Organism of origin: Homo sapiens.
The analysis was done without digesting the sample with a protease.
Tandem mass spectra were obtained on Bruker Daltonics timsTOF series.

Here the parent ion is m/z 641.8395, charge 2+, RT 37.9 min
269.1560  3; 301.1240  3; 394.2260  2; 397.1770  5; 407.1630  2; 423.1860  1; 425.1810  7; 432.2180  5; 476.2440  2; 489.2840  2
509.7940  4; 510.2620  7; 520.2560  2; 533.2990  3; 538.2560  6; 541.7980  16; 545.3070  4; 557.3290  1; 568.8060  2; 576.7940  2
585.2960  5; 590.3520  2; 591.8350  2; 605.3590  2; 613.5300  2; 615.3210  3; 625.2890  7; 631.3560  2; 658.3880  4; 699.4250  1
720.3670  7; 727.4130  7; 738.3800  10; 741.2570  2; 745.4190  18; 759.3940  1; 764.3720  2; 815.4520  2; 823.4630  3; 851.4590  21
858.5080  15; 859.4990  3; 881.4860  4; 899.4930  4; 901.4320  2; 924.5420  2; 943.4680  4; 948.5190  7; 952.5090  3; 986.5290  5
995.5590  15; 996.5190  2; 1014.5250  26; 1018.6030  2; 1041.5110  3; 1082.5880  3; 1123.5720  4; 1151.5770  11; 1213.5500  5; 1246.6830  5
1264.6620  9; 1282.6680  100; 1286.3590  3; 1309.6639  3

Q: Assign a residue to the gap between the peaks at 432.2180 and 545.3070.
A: Spacing 113.0890 -> leucine or isoleucine (L/I), residue mass 113.0841.

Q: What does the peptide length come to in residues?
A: Number of residues: 11.

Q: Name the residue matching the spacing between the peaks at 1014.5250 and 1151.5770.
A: Peak-to-peak difference 137.0520; matches histidine (H), residue mass 137.0589.

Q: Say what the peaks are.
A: 269.1560 y_2, 301.1240 YH internal, 397.1770 a_4, 407.1630 b_4-H2O, 425.1810 b_4, 432.2180 y_3, 489.2840 y_8-H2O^2, 510.2620 a_5, 520.2560 b_5-H2O, 538.2560 b_5, 541.7980 y_9^2, 545.3070 y_4, 625.2890 b_6, 658.3880 y_5, 720.3670 b_7-H2O, 727.4130 y_6-H2O, 738.3800 b_7, 745.4190 y_6, 823.4630 a_8, 851.4590 b_8, 858.5080 y_7, 859.4990 y_7+i, 986.5290 a_9, 995.5590 y_8, 996.5190 b_9-H2O, 1014.5250 b_9, 1082.5880 y_9, 1123.5720 a_10, 1151.5770 b_10, 1282.6680 precursor

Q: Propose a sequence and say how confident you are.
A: AESHLSLLYHL
Certainty: secure, 99%
Other candidates: none close

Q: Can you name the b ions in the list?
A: b4, b5, b6, b7, b8, b9 and b10.